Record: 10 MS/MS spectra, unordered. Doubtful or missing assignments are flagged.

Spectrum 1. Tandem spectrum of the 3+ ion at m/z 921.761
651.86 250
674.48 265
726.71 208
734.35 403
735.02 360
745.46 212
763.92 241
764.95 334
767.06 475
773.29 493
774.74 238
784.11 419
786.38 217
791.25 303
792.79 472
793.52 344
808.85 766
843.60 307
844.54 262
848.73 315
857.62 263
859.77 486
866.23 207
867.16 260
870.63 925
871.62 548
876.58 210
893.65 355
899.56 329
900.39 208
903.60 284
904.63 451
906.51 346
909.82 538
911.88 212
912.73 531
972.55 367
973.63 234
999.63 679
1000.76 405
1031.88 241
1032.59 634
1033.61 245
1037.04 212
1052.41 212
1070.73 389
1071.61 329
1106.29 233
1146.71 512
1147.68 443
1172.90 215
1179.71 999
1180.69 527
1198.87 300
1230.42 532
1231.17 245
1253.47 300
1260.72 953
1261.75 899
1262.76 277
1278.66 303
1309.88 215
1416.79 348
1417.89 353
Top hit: SELANM(+15.99)ESNSGTTFVFDPSSLDIGTK 0.60
Peak assignments:
651.86 250 ?
674.48 265 ?
726.71 208 ?
734.35 403 ?
735.02 360 ?
745.46 212 ?
763.92 241 y14++
764.95 334 ?
767.06 475 ?
773.29 493 ?
774.74 238 ?
784.11 419 ?
786.38 217 ?
791.25 303 b7
792.79 472 b15++
793.52 344 ?
808.85 766 ?
843.60 307 ?
844.54 262 ?
848.73 315 ?
857.62 263 b16-H2O++
859.77 486 ?
866.23 207 b16++
867.16 260 ?
870.63 925 ?
871.62 548 ?
876.58 210 ?
893.65 355 ?
899.56 329 ?
900.39 208 ?
903.60 284 ?
904.63 451 ?
906.51 346 ?
909.82 538 ?
911.88 212 ?
912.73 531 ?
972.55 367 b18++
973.63 234 ?
999.63 679 ?
1000.76 405 ?
1031.88 241 ?
1032.59 634 y10
1033.61 245 y10 isotope
1037.04 212 ?
1052.41 212 ?
1070.73 389 ?
1071.61 329 ?
1106.29 233 ?
1146.71 512 ?
1147.68 443 ?
1172.90 215 ?
1179.71 999 y11
1180.69 527 y11 isotope
1198.87 300 ?
1230.42 532 b23++
1231.17 245 ?
1253.47 300 ?
1260.72 953 ?
1261.75 899 ?
1262.76 277 ?
1278.66 303 y12
1309.88 215 ?
1416.79 348 ?
1417.89 353 ?

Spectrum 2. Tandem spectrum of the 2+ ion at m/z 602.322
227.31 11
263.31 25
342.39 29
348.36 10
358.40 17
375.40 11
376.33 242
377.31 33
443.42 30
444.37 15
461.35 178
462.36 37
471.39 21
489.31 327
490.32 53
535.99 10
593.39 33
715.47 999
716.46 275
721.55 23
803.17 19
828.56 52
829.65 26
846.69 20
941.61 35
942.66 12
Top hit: FDLIPNESIR 0.90
Peak assignments:
227.31 11 ?
263.31 25 b2
342.39 29 ?
348.36 10 ?
358.40 17 ?
375.40 11 y3
376.33 242 b3
377.31 33 b3 isotope
443.42 30 ?
444.37 15 ?
461.35 178 a4
462.36 37 ?
471.39 21 ?
489.31 327 b4
490.32 53 b4 isotope
535.99 10 ?
593.39 33 precursor-H2O++
715.47 999 y6
716.46 275 y6 isotope
721.55 23 ?
803.17 19 ?
828.56 52 y7
829.65 26 ?
846.69 20 ?
941.61 35 y8
942.66 12 y8 isotope

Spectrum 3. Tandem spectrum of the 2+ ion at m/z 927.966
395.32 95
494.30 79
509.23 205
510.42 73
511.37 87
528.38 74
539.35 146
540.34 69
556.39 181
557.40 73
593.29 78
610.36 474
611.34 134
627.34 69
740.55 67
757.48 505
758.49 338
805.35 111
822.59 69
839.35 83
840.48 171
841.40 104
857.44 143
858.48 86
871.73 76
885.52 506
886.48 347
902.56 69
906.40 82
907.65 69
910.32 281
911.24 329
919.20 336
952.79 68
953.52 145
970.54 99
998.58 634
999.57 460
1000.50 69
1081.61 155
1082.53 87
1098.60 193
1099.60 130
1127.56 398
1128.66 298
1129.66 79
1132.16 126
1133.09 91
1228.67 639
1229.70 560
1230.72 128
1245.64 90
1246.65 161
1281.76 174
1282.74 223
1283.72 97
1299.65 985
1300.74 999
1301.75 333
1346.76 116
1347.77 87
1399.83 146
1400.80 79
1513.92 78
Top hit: LNDNVATELQFTNFTK 0.99
Peak assignments:
395.32 95 y3
494.30 79 ?
509.23 205 y4
510.42 73 y4 isotope
511.37 87 ?
528.38 74 a5
539.35 146 b5-NH3
540.34 69 b5-NH3 isotope
556.39 181 b5
557.40 73 b5 isotope
593.29 78 y5-NH3
610.36 474 y5
611.34 134 y5 isotope
627.34 69 b6
740.55 67 y6-NH3
757.48 505 y6
758.49 338 ?
805.35 111 ?
822.59 69 ?
839.35 83 b8-H2O
840.48 171 b8-NH3
841.40 104 b8-NH3 isotope
857.44 143 b8
858.48 86 b8 isotope
871.73 76 y15++
885.52 506 y7
886.48 347 y7 isotope
902.56 69 ?
906.40 82 ?
907.65 69 ?
910.32 281 ?
911.24 329 ?
919.20 336 precursor-H2O++
952.79 68 ?
953.52 145 b9-NH3
970.54 99 b9
998.58 634 y8
999.57 460 y8 isotope
1000.50 69 ?
1081.61 155 b10-NH3
1082.53 87 b10-NH3 isotope
1098.60 193 b10
1099.60 130 b10 isotope
1127.56 398 y9
1128.66 298 y9 isotope
1129.66 79 ?
1132.16 126 ?
1133.09 91 ?
1228.67 639 y10
1229.70 560 y10 isotope
1230.72 128 ?
1245.64 90 b11
1246.65 161 ?
1281.76 174 y11-H2O
1282.74 223 y11-NH3
1283.72 97 y11-NH3 isotope
1299.65 985 y11
1300.74 999 y11 isotope
1301.75 333 ?
1346.76 116 b12
1347.77 87 b12 isotope
1399.83 146 ?
1400.80 79 ?
1513.92 78 ?

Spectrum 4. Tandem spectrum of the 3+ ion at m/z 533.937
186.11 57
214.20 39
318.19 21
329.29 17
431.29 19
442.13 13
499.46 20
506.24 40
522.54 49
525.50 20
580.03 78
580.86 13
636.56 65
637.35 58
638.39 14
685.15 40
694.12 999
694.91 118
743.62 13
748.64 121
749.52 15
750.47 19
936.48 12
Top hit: NVDLSADTTHNITAK 0.90
Peak assignments:
186.11 57 a2
214.20 39 b2
318.19 21 ?
329.29 17 b3
431.29 19 ?
442.13 13 ?
499.46 20 ?
506.24 40 ?
522.54 49 ?
525.50 20 ?
580.03 78 y11++
580.86 13 ?
636.56 65 y12++
637.35 58 ?
638.39 14 ?
685.15 40 ?
694.12 999 y13++
694.91 118 ?
743.62 13 ?
748.64 121 ?
749.52 15 ?
750.47 19 ?
936.48 12 ?

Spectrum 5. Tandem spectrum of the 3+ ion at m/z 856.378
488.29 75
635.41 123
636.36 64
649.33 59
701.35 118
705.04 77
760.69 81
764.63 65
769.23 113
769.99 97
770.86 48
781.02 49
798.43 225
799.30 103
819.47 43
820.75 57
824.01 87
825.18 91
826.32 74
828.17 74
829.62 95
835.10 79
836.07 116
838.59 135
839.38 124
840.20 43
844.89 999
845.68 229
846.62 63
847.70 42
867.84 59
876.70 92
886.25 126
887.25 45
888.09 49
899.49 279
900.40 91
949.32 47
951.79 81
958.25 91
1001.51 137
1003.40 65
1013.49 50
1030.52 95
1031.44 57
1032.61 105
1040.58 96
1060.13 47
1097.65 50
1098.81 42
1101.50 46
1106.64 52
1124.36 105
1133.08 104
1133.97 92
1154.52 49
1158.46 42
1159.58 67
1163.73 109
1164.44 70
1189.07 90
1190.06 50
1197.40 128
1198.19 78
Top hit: QLNFYKPADDSEEMTYM(+15.99)NAQR 0.99
Peak assignments:
488.29 75 y4
635.41 123 y5
636.36 64 y5 isotope
649.33 59 b5-NH3
701.35 118 ?
705.04 77 b12++
760.69 81 ?
764.63 65 ?
769.23 113 ?
769.99 97 ?
770.86 48 ?
781.02 49 ?
798.43 225 y6
799.30 103 y6 isotope
819.47 43 ?
820.75 57 ?
824.01 87 ?
825.18 91 ?
826.32 74 ?
828.17 74 ?
829.62 95 ?
835.10 79 b14++
836.07 116 ?
838.59 135 ?
839.38 124 ?
840.20 43 ?
844.89 999 ?
845.68 229 ?
846.62 63 ?
847.70 42 ?
867.84 59 ?
876.70 92 ?
886.25 126 ?
887.25 45 ?
888.09 49 ?
899.49 279 y7
900.40 91 y7 isotope
949.32 47 ?
951.79 81 y16++
958.25 91 ?
1001.51 137 ?
1003.40 65 ?
1013.49 50 y8-NH3
1030.52 95 y8
1031.44 57 y8 isotope
1032.61 105 ?
1040.58 96 b17++
1060.13 47 ?
1097.65 50 ?
1098.81 42 ?
1101.50 46 ?
1106.64 52 y18++
1124.36 105 ?
1133.08 104 b19++
1133.97 92 ?
1154.52 49 ?
1158.46 42 ?
1159.58 67 y9
1163.73 109 y19++
1164.44 70 ?
1189.07 90 ?
1190.06 50 ?
1197.40 128 b20++
1198.19 78 ?

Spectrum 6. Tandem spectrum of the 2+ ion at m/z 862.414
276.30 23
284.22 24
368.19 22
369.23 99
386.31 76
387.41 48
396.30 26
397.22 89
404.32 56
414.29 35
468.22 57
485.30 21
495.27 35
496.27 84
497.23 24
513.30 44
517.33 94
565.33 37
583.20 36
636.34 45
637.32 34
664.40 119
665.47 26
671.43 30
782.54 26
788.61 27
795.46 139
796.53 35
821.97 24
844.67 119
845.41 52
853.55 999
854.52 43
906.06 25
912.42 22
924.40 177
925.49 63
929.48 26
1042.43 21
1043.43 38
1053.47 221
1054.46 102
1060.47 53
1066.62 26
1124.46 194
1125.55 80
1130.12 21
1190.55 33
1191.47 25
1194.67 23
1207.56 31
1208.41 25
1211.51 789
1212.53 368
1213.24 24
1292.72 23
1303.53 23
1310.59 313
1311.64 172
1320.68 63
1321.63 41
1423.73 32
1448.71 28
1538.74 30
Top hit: QGDIVSAEEMFLQEK 0.99
Peak assignments:
276.30 23 y2
284.22 24 b3-NH3
368.19 22 ?
369.23 99 ?
386.31 76 ?
387.41 48 ?
396.30 26 b4-H2O
397.22 89 b4-NH3
404.32 56 y3
414.29 35 b4
468.22 57 ?
485.30 21 a5
495.27 35 b5-H2O
496.27 84 b5-NH3
497.23 24 b5-NH3 isotope
513.30 44 b5
517.33 94 y4
565.33 37 ?
583.20 36 b6-NH3
636.34 45 ?
637.32 34 ?
664.40 119 y5
665.47 26 y5 isotope
671.43 30 b7
782.54 26 ?
788.61 27 ?
795.46 139 y6
796.53 35 y6 isotope
821.97 24 ?
844.67 119 ?
845.41 52 ?
853.55 999 precursor-H2O++
854.52 43 ?
906.06 25 ?
912.42 22 b9-NH3
924.40 177 y7
925.49 63 y7 isotope
929.48 26 b9
1042.43 21 b10-H2O
1043.43 38 b10-NH3
1053.47 221 y8
1054.46 102 y8 isotope
1060.47 53 b10
1066.62 26 ?
1124.46 194 y9
1125.55 80 y9 isotope
1130.12 21 ?
1190.55 33 b11-NH3
1191.47 25 b11-NH3 isotope
1194.67 23 ?
1207.56 31 b11
1208.41 25 b11 isotope
1211.51 789 y10
1212.53 368 y10 isotope
1213.24 24 ?
1292.72 23 ?
1303.53 23 b12-NH3
1310.59 313 y11
1311.64 172 y11 isotope
1320.68 63 b12
1321.63 41 b12 isotope
1423.73 32 y12
1448.71 28 b13
1538.74 30 y13

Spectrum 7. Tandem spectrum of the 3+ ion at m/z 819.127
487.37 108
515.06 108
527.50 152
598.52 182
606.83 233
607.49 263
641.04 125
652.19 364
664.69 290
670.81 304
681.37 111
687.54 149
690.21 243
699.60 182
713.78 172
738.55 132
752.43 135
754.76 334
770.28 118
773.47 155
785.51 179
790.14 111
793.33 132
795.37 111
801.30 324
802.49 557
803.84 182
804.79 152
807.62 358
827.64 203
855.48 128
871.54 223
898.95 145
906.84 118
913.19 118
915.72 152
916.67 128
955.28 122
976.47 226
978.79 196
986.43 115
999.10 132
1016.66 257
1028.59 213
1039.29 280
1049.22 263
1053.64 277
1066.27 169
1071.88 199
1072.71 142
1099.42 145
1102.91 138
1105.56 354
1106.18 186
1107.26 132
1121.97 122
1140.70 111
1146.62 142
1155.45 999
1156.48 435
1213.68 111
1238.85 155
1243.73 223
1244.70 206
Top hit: AGATLSGTIVTVGDPVTIDSIQIVK 0.90
Peak assignments:
487.37 108 y4
515.06 108 ?
527.50 152 ?
598.52 182 ?
606.83 233 ?
607.49 263 ?
641.04 125 ?
652.19 364 ?
664.69 290 y12++
670.81 304 b15++
681.37 111 ?
687.54 149 y6
690.21 243 ?
699.60 182 ?
713.78 172 ?
738.55 132 ?
752.43 135 ?
754.76 334 ?
770.28 118 ?
773.47 155 ?
785.51 179 y7-NH3
790.14 111 ?
793.33 132 ?
795.37 111 ?
801.30 324 ?
802.49 557 y7
803.84 182 ?
804.79 152 ?
807.62 358 ?
827.64 203 b18++
855.48 128 ?
871.54 223 b10
898.95 145 ?
906.84 118 ?
913.19 118 ?
915.72 152 y8
916.67 128 ?
955.28 122 ?
976.47 226 ?
978.79 196 ?
986.43 115 ?
999.10 132 ?
1016.66 257 y9
1028.59 213 ?
1039.29 280 ?
1049.22 263 b22++
1053.64 277 b12-H2O
1066.27 169 ?
1071.88 199 ?
1072.71 142 ?
1099.42 145 ?
1102.91 138 ?
1105.56 354 b23++
1106.18 186 ?
1107.26 132 ?
1121.97 122 ?
1140.70 111 ?
1146.62 142 ?
1155.45 999 b24++
1156.48 435 ?
1213.68 111 ?
1238.85 155 ?
1243.73 223 b14
1244.70 206 b14 isotope

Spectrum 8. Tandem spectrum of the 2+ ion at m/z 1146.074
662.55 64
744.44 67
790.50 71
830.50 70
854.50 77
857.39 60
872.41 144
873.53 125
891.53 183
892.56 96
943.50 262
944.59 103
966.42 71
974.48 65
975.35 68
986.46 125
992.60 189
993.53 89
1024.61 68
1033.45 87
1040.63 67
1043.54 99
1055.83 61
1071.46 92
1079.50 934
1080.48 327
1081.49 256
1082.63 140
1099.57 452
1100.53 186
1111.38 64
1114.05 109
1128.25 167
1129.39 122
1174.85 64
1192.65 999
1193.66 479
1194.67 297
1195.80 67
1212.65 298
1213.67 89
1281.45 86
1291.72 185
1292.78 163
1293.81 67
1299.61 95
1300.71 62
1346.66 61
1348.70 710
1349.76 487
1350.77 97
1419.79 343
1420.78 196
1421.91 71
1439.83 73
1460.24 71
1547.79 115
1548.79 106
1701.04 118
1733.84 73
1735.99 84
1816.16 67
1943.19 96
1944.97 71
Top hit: LIDSEGEQAGVLSTTQALEMAK 0.99
Peak assignments:
662.55 64 y6
744.44 67 b7
790.50 71 y7
830.50 70 ?
854.50 77 b8-H2O
857.39 60 ?
872.41 144 b8
873.53 125 ?
891.53 183 y8
892.56 96 y8 isotope
943.50 262 b9
944.59 103 b9 isotope
966.42 71 ?
974.48 65 y9-H2O
975.35 68 ?
986.46 125 ?
992.60 189 y9
993.53 89 y9 isotope
1024.61 68 ?
1033.45 87 ?
1040.63 67 ?
1043.54 99 ?
1055.83 61 ?
1071.46 92 ?
1079.50 934 y10
1080.48 327 y10 isotope
1081.49 256 ?
1082.63 140 ?
1099.57 452 b11
1100.53 186 b11 isotope
1111.38 64 ?
1114.05 109 ?
1128.25 167 ?
1129.39 122 ?
1174.85 64 ?
1192.65 999 y11
1193.66 479 y11 isotope
1194.67 297 ?
1195.80 67 ?
1212.65 298 b12
1213.67 89 b12 isotope
1281.45 86 ?
1291.72 185 y12
1292.78 163 y12 isotope
1293.81 67 ?
1299.61 95 b13
1300.71 62 b13 isotope
1346.66 61 ?
1348.70 710 y13
1349.76 487 y13 isotope
1350.77 97 ?
1419.79 343 y14
1420.78 196 y14 isotope
1421.91 71 ?
1439.83 73 ?
1460.24 71 ?
1547.79 115 y15
1548.79 106 y15 isotope
1701.04 118 ?
1733.84 73 y17
1735.99 84 ?
1816.16 67 ?
1943.19 96 ?
1944.97 71 ?

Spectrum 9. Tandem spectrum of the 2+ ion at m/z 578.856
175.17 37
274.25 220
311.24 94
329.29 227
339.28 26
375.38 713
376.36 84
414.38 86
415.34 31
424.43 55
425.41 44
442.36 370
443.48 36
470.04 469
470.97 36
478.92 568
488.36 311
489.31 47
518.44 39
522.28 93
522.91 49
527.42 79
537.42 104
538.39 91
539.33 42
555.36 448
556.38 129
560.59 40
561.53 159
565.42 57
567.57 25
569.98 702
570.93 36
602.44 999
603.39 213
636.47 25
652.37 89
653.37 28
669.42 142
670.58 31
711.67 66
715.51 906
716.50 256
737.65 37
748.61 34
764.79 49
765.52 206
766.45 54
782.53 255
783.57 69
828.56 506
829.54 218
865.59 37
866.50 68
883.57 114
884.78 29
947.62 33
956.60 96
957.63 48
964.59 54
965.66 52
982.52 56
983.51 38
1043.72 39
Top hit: LSQLLNITVR 0.99
Peak assignments:
175.17 37 y1
274.25 220 y2
311.24 94 b3-H2O
329.29 227 b3
339.28 26 ?
375.38 713 y3
376.36 84 y3 isotope
414.38 86 a4
415.34 31 ?
424.43 55 b4-H2O
425.41 44 ?
442.36 370 b4
443.48 36 b4 isotope
470.04 469 y8-H2O++
470.97 36 ?
478.92 568 y8++
488.36 311 y4
489.31 47 y4 isotope
518.44 39 ?
522.28 93 y9++
522.91 49 ?
527.42 79 a5
537.42 104 b5-H2O
538.39 91 ?
539.33 42 ?
555.36 448 b5
556.38 129 b5 isotope
560.59 40 ?
561.53 159 ?
565.42 57 ?
567.57 25 ?
569.98 702 precursor-H2O++
570.93 36 ?
602.44 999 y5
603.39 213 y5 isotope
636.47 25 ?
652.37 89 b6-NH3
653.37 28 b6-NH3 isotope
669.42 142 b6
670.58 31 b6 isotope
711.67 66 ?
715.51 906 y6
716.50 256 y6 isotope
737.65 37 ?
748.61 34 ?
764.79 49 ?
765.52 206 b7-NH3
766.45 54 b7-NH3 isotope
782.53 255 b7
783.57 69 b7 isotope
828.56 506 y7
829.54 218 y7 isotope
865.59 37 b8-H2O
866.50 68 b8-NH3
883.57 114 b8
884.78 29 ?
947.62 33 ?
956.60 96 y8
957.63 48 y8 isotope
964.59 54 b9-H2O
965.66 52 ?
982.52 56 b9
983.51 38 b9 isotope
1043.72 39 y9

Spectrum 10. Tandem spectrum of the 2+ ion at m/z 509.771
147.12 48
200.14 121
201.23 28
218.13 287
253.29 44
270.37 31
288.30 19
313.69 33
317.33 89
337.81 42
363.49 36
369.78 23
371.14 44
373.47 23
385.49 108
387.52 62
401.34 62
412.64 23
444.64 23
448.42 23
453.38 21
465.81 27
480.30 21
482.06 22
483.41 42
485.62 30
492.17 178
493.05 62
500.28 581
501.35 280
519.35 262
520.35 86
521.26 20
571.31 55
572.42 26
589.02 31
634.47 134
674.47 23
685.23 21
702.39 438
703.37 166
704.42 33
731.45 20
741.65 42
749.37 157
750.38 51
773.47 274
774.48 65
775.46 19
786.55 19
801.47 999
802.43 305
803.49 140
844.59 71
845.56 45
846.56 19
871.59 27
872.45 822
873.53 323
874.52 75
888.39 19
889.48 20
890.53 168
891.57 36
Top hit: LRDDAMVAK 0.99
Peak assignments:
147.12 48 y1
200.14 121 y2-H2O
201.23 28 ?
218.13 287 y2
253.29 44 b2-NH3
270.37 31 b2
288.30 19 ?
313.69 33 ?
317.33 89 y3
337.81 42 ?
363.49 36 ?
369.78 23 ?
371.14 44 ?
373.47 23 ?
385.49 108 ?
387.52 62 ?
401.34 62 ?
412.64 23 ?
444.64 23 ?
448.42 23 y4
453.38 21 y8++
465.81 27 ?
480.30 21 ?
482.06 22 ?
483.41 42 ?
485.62 30 ?
492.17 178 ?
493.05 62 ?
500.28 581 b4
501.35 280 ?
519.35 262 y5
520.35 86 y5 isotope
521.26 20 ?
571.31 55 b5
572.42 26 b5 isotope
589.02 31 ?
634.47 134 y6
674.47 23 ?
685.23 21 ?
702.39 438 b6
703.37 166 b6 isotope
704.42 33 ?
731.45 20 y7-H2O
741.65 42 ?
749.37 157 y7
750.38 51 y7 isotope
773.47 274 a7
774.48 65 ?
775.46 19 ?
786.55 19 ?
801.47 999 b7
802.43 305 b7 isotope
803.49 140 ?
844.59 71 ?
845.56 45 ?
846.56 19 ?
871.59 27 ?
872.45 822 b8
873.53 323 b8 isotope
874.52 75 ?
888.39 19 ?
889.48 20 ?
890.53 168 ?
891.57 36 ?

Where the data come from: The study's record names Bathymodiolus thermophilus and Bathymodiolus azoricus. The peptides result from digestion with trypsin. Expect fragment mass errors of up to 0.5 m/z.